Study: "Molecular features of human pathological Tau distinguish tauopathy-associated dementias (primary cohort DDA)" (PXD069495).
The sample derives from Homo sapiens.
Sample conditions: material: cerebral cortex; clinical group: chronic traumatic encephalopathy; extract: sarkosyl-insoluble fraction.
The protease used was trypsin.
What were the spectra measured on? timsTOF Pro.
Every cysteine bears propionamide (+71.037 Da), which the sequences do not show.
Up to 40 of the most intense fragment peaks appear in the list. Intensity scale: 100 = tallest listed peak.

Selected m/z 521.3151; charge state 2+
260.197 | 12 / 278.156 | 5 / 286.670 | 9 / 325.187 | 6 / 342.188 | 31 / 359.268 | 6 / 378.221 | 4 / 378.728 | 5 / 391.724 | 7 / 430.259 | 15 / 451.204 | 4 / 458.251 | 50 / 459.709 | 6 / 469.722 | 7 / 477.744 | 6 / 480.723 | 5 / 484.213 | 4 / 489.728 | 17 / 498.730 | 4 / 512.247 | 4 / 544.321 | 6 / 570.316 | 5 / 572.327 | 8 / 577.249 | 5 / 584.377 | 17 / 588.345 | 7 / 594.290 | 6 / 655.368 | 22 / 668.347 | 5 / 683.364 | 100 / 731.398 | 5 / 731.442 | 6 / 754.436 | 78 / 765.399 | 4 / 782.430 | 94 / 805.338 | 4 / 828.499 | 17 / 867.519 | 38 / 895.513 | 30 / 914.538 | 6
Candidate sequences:
1. GRPFPQVIK, 99%
Elemental formula: C49H80N14O11
Bonds covered: 7 of 8
Protein: Fructose-bisphosphate aldolase A (ALDOA, P04075)
Position in protein: 91-99
Observed mass: 1040.616 Da
Cleavage: one end was not made by the enzyme
Residues the ladder does not order: G1-R2
Peaks accounted for: 260.20 [y2]; 278.16 [b5 2+]; 325.19 [internal-PQV]; 342.19 [b6 2+]; 359.27 [y3]; 391.72 [b7 2+]; 430.26 [a4]; 458.25 [b4]; 584.38 [y5]; 655.37 [a6]; 683.36 [b6]; 731.44 [y6]; 754.44 [a7]; 765.40 [b7-NH3]; 782.43 [b7]; 828.50 [y7]; 867.52 [a8]; 895.51 [b8]